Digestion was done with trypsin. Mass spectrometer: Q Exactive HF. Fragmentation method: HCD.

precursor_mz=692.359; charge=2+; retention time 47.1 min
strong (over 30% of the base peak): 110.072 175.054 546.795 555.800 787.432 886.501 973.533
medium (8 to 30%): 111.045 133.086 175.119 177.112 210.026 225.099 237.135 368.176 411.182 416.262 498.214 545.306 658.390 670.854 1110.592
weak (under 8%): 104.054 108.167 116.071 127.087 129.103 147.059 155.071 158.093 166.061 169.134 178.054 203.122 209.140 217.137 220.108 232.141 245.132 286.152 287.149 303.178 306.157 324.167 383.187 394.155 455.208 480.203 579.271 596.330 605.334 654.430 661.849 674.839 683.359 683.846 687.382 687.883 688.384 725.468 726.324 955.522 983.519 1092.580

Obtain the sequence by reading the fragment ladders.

Neutral mass 1382.703 Da (precursor m/z 692.359, 2+).

y ladder (C-terminus first), start = water + proton (19.018):
y1 175.119: +156.101 = R
y2 232.141: +57.022 = G
y3 303.178: +71.037 = A
y4 416.262: +113.084 = L/I
y5 545.306: +129.044 = E
y6 658.390: +113.084 = L/I
y7 787.432: +129.042 = E
y8 886.501: +99.069 = V
y9 973.533: +87.032 = S
y10 1110.592: +137.059 = H
MH+ - last y ion: 273.12 = possibly C(+57.02) + L/I, or S + W (order not shown)

Starting from a proton (1.007), the b series reads from the N-terminus:
b 175.054: +174.047 = possibly S + S
b 411.182: +236.128 = possibly H + V (order not shown)
b 498.214: +87.032 = S
b 726.324: +228.110 = possibly D + L/I, or E + V, or M + P (order not shown)

b 175.054 plus y 1110.592 differs from the neutral mass plus two protons by 99.07 = V

Reading, N- to C-terminus: (174.047 Da)VHSVELELAGR (unresolved stretches are given as masses). Any L could be I.

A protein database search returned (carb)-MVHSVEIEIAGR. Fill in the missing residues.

Gap 174.047 -> (carb)-M (174.046)
Calculated mass 1382.698 Da; observed 1382.703 Da.

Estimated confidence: strong, 90%
Labelled peaks: M immonium (104.054), H immonium (110.072), a1 (147.059), y1-NH3 (158.093), b1 (175.054), y1 (175.119), internal VH-CO (209.140), internal HS (225.099), y2 (232.141), internal VH (237.135), y3-NH3 (286.152), y3 (303.178), internal VHS-H2O (306.157), internal VHS (324.167), a3 (383.187), b3 (411.182), y4 (416.262), b4-H2O (480.203), b4 (498.214), y5 (545.306), y10-H2O++ (546.795), y10++ (555.800), b5-H2O (579.271), y11-H2O++ (596.330), y11++ (605.334), y6 (658.390), precursor-H2O++ (683.359), precursor-NH3++ (683.846), b6 (726.324), y7 (787.432), y8 (886.501), y9-H2O (955.522), y9 (973.533), y10-H2O (1092.580), y10 (1110.592)